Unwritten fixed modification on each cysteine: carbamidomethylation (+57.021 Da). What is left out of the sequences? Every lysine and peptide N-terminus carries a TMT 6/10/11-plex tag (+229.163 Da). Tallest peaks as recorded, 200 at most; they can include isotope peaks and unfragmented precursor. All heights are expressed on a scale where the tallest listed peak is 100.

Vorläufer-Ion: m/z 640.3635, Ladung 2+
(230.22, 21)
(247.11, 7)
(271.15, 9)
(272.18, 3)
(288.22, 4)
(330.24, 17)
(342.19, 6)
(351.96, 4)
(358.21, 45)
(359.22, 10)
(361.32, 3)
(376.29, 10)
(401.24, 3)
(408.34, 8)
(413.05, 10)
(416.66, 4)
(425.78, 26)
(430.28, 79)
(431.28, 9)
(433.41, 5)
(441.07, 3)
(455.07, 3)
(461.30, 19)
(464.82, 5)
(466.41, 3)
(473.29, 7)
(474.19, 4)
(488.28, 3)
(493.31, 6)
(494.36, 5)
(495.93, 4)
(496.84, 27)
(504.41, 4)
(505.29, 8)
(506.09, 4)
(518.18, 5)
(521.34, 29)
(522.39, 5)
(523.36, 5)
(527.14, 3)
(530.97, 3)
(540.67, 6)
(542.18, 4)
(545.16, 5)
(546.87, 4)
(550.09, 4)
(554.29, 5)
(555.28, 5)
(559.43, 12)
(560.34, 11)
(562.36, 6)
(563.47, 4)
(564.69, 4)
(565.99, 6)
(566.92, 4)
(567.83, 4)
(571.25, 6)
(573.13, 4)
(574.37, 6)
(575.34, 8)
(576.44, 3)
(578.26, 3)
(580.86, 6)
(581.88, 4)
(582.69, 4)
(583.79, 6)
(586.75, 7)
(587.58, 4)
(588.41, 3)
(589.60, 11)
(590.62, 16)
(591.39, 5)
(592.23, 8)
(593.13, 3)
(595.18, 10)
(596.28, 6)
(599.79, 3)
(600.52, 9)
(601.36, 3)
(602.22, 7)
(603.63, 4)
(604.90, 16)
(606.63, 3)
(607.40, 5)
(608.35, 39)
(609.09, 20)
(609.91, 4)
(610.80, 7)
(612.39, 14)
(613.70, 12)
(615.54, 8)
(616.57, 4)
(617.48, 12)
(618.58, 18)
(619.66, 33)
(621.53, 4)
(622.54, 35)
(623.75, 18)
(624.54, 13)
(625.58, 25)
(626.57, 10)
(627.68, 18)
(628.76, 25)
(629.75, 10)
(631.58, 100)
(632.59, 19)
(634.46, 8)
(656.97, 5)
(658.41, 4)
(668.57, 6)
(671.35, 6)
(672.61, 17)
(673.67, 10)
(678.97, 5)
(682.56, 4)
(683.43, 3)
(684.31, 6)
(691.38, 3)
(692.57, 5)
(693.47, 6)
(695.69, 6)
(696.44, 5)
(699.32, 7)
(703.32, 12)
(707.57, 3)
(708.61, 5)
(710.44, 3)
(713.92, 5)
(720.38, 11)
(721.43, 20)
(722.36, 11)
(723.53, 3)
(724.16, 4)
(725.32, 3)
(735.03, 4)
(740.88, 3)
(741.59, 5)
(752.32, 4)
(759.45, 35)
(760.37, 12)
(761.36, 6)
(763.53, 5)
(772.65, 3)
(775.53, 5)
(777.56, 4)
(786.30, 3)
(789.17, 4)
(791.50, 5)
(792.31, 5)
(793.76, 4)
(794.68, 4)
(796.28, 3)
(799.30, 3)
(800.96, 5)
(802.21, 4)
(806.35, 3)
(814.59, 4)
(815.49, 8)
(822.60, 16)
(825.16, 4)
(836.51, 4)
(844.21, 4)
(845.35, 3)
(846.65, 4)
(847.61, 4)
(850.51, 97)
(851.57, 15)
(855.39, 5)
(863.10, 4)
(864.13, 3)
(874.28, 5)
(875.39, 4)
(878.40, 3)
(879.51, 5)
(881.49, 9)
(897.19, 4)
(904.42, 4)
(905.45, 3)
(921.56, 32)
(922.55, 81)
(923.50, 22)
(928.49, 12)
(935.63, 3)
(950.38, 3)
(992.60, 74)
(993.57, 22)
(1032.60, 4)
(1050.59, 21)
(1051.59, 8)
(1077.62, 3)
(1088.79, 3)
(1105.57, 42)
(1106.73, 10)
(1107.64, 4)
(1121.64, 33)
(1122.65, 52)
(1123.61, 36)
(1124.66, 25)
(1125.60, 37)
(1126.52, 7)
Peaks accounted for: 288.22 y(2), 430.28 y(4), 559.43 y(5), 759.45 y(7), 922.55 y(8), 358.21 b(1), 521.34 b(2), 608.35 b(3), 721.43 b(4), 850.51 b(5), 921.56 b(6), 992.60 b(7), 1105.57 b(8), 330.24 a(1), 493.31 a(2), 631.58 precursor-H2O++, 431.28 y(4) iso1, 522.39 b(2) iso1, 722.36 b(4) iso1, 760.37 y(7) iso1, 851.57 b(5) iso1, 923.50 y(8) iso1, 993.57 b(7) iso1, 1106.73 b(8) iso1
Possible sequences:
1) QYSIEAALR | secure
Modifications: only the fixed ones | Molecular formula: C54[13C]4H95N14[15N]O17 | Calculated mass: 1278.7135 Da | Cleavages seen: 8 of 8 | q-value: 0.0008 | Protein match: Envoplakin (Evpl, Q9D952) | Protein positions: 1747-1755 | Organism: Mus musculus | Stretches of unproven order: none

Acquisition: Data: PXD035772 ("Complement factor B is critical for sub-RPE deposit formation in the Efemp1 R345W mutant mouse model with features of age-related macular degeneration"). This one is from Mus musculus. Proteolysis was carried out with trypsin. Setup: Orbitrap Fusion Lumos, CID. The fragment scans are low resolution (about ±0.5 m/z).